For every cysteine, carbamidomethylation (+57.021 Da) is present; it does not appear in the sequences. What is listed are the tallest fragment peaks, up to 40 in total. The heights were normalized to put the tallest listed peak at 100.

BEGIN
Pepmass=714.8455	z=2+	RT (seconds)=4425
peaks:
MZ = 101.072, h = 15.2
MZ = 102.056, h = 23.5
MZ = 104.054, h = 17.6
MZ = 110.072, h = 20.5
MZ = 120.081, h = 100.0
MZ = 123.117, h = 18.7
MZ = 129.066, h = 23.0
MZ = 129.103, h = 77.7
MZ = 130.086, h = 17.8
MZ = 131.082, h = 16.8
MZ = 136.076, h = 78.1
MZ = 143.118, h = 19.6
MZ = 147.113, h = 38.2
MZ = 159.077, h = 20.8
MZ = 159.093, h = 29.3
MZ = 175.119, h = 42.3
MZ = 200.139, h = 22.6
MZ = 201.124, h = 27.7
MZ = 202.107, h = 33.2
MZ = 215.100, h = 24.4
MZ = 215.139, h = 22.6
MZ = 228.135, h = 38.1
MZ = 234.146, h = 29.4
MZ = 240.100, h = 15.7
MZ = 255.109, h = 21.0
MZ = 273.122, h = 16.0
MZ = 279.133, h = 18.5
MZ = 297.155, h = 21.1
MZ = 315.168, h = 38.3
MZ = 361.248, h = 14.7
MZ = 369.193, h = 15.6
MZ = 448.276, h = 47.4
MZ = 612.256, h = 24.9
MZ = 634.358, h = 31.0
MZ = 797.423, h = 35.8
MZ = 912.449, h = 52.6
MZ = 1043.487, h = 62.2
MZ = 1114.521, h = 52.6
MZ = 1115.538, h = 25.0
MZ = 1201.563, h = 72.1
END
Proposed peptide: GGISAMDYWSTLK (confidence 99%)
Bond coverage: 9 of 12
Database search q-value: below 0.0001
Species: Ectocarpus siliculosus
Measured neutral mass: 1427.676 Da
Order taken from the database: G1-I3, T11-L12
Peak annotations: imm. M at 104.054 | y1-H2O at 129.103 | y1-NH3 at 130.086 | int(SA-CO) at 131.082 | imm. Y at 136.076 | y1 at 147.113 | int(SA) at 159.077 | imm. W at 159.093 | a3 at 200.139 | int(IS) at 201.124 | int(TL) at 215.139 | b3 at 228.135 | b4-H2O at 297.155 | b4 at 315.168 | y3 at 361.248 | y4 at 448.276 | y5 at 634.358 | y6 at 797.423 | y7 at 912.449 | y8 at 1043.487 | y9 at 1114.521 | y10 at 1201.563

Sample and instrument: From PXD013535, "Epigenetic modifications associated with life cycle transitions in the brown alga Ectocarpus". The biological material was derived from Ectocarpus siliculosus. Enzyme: trypsin. Instrument: Q Exactive HF-X; fragmentation: HCD.